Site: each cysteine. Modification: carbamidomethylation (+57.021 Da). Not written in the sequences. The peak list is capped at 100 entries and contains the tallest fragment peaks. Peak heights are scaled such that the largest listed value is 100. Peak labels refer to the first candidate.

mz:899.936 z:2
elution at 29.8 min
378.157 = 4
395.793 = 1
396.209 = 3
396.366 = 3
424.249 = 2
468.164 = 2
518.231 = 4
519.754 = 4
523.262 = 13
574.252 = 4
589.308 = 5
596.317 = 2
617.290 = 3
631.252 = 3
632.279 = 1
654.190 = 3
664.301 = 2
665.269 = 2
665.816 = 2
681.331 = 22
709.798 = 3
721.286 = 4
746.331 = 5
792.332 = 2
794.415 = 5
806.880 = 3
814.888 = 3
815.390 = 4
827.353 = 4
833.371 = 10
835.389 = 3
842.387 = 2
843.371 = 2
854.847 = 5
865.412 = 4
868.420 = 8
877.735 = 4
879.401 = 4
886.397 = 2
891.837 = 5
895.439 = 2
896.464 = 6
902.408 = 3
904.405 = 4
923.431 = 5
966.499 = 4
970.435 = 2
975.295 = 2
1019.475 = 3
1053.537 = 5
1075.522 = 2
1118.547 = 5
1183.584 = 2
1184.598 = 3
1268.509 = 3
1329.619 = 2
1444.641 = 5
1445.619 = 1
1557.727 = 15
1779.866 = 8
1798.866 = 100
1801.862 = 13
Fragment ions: y4 (523.262); y6 (681.331); y7 (794.415); y9 (966.499); y10 (1053.537); y12 (1329.619); y13 (1444.641); y14 (1557.727); y15²⁺ (814.888); b6 (617.290); b7 (746.331); b8 (833.371); b9 (904.405); b11 (1118.547); y6-NH3 (664.301); b9-H2O (886.397); parent (1798.866); y15²⁺ M+1 (815.390)
Suggested sequence: AVAIDM(+15.99)ESATISAQGYR
Confidence in the match: 0.99
Mods: oxidation on M6 | Elemental formula: C75H123N21O28S | Intensity explained: 57% | Protein match: AMP nucleosidase (amn, A0A0H3C461) | Protein positions: 399-415 | Protein's organism: Caulobacter vibrioides | Neutral mass: 1797.857 Da

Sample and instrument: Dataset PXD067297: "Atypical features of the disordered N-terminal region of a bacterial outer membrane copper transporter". The sample was sourced from Caulobacter vibrioides NA1000. Experimental condition: strain: NA1000; medium: PYE. Cleavage enzyme: trypsin. The spectra were recorded on timsTOF Pro.